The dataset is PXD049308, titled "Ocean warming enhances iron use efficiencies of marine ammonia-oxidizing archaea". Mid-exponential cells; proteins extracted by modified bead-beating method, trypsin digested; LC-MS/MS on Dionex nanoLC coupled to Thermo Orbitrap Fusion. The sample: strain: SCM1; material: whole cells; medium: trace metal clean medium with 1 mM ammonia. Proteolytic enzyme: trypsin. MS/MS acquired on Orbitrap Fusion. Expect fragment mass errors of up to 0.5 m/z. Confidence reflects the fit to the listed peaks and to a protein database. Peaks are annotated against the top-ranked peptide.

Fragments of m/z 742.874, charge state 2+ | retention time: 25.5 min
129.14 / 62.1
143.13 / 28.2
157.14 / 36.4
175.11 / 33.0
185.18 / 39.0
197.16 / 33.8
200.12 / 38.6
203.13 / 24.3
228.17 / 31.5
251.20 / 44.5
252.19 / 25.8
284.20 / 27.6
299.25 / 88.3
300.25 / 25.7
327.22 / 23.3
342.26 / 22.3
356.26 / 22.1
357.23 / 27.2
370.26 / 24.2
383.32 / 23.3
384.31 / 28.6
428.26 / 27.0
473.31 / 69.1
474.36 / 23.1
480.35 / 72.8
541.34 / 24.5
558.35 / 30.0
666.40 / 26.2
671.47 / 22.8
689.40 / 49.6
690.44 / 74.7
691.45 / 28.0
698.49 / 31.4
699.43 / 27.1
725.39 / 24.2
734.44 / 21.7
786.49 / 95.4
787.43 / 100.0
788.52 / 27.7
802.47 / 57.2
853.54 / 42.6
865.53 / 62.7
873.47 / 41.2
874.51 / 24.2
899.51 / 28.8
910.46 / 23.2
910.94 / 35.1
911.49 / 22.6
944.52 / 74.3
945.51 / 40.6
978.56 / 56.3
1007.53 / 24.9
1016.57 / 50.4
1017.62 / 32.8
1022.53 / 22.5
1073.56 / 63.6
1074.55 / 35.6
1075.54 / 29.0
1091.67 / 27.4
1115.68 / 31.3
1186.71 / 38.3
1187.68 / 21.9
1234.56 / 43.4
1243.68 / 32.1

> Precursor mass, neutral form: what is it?
1483.733 Da, where the mass equals 2 times (m/z − 1.00728).

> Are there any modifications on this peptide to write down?
Yes. Modification entry: carbamidomethylation on C10.

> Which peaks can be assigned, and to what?
284.20 (y2 +HK); 558.35 (y4 +C[Carbamidomethyl]N); 689.40 (y5 +M); 802.47 (y6 +I); 873.47 (y7 +A); 944.52 (y8 +A); 1073.56 (y9 +E); 1186.71 (y10 +L); 185.18 (b2 +LA); 299.25 (b3 +N); 541.34 (b5 +LE); 129.14 (y1-18); 666.40 (b7-17); 910.46 (b9-17); 157.14 (a2); 384.31 (a4); 874.51 (y7 M+1); 945.51 (y8 M+1); 1074.55 (y9 M+1); 1187.68 (y10 M+1)

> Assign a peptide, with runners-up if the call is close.
LANLEAAIMC[Carbamidomethyl]NHK
Estimated confidence: 99%

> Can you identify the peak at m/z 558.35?
That peak, m/z 558.35, is y4: the last 4 residues (CNHK), charge 1+.